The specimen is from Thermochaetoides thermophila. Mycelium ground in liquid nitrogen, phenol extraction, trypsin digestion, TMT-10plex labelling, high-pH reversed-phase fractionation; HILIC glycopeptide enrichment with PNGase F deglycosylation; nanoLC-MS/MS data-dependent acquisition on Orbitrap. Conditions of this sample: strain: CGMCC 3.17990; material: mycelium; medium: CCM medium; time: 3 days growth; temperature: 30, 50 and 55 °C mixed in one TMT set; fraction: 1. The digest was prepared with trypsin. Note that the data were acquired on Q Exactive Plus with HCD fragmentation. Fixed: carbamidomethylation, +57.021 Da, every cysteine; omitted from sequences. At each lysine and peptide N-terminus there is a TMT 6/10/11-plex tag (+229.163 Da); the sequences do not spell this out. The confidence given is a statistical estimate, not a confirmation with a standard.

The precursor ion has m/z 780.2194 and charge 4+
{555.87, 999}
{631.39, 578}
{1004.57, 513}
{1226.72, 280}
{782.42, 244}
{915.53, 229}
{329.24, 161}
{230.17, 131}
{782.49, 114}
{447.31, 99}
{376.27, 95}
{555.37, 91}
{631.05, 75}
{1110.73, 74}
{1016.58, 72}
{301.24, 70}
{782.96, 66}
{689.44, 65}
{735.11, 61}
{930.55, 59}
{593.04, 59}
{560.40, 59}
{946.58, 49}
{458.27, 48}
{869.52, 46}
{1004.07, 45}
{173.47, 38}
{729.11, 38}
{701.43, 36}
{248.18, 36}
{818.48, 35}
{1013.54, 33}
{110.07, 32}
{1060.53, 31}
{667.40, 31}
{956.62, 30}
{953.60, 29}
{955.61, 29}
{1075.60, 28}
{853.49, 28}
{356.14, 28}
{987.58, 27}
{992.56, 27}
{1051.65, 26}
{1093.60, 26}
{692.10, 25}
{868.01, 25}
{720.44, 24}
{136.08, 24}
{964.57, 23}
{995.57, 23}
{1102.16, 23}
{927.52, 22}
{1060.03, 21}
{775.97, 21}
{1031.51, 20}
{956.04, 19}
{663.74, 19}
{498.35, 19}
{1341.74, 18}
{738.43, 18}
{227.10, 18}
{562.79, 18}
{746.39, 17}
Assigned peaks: y1 +K (376.27) | y2 +A (447.31) | y3 +L (560.40) | y4 +E (689.44) | y5 +E (818.48) | y6 +P (915.53) | y6(2+) (458.27) | y7 +T (1016.58) | y9 +PI (1226.72) | y10 +D (1341.74) | y13(2+) +PKD (956.04) | y14(2+) +P (1004.57) | y19(3+) (930.55) | b1 +V (329.24) | b5(2+) (498.35) | b6 +D (1110.73) | b6(2+) (555.87) | b10(3+) (593.04) | b11(2+) +D (946.58) | b11(3+) (631.39) | b12(3+) +P (663.74) | b13(2+) +I (1051.65) | b13(3+) (701.43) | b14(2+) +T (1102.16) | b14(3+) (735.11) | b17(3+) +PEE (853.49) | y14-18(2+) (995.57) | a1 (301.24) | p-17(4+) (775.97) | int(PE) (227.10) | int(PEE) (356.14) | int(DPPK) (667.40) | int(PPKDD) (782.42) | int(PVKLD) (782.49) | cleaved tag (230.17)
Suggested sequence: VPVKLDPPKDDPITPEELAK
Conf.: almost certain
Also possible: none found
PTMs: only the fixed ones
Backbone bonds with an ion: 14 of 19
Protein: Putative heme binding protein (CTHT_0052070, G0SDK1)
Organism: Chaetomium thermophilum
Measured neutral mass: 3116.848 Da
Order not fixed by the main ion series: P2-L5, P8-D10